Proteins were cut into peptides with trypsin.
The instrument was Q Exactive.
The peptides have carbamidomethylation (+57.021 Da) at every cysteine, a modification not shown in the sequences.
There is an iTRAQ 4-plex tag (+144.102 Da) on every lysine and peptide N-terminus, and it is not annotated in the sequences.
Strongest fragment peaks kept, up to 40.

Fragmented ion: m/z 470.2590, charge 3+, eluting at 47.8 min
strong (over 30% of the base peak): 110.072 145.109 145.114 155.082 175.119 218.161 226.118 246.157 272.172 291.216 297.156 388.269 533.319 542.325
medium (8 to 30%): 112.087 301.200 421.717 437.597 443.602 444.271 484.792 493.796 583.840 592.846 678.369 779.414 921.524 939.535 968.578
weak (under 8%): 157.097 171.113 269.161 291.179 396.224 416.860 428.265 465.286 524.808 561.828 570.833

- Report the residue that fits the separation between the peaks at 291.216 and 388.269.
  The spacing comes out at 97.053. That corresponds to proline (P), residue mass 97.053.

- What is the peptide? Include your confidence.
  {"TPGAAVGRS[Phospho]PK": 0.90}

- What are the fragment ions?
  112.087 R-NH3 immonium
145.109 whole tag
218.161 a(1)
226.118 int(PGA)
246.157 b(1)
291.216 y(1)
297.156 int(PGAA)
388.269 y(2)
396.224 int(PGAAV)
437.597 p-H3PO4^3
484.792 y(9)-H3PO4^2
533.319 y(10)-H3PO4^2
968.578 y(9)-H3PO4

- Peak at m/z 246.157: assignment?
  The peak at m/z 246.157 is b(1): the first residue (T), charge 1+.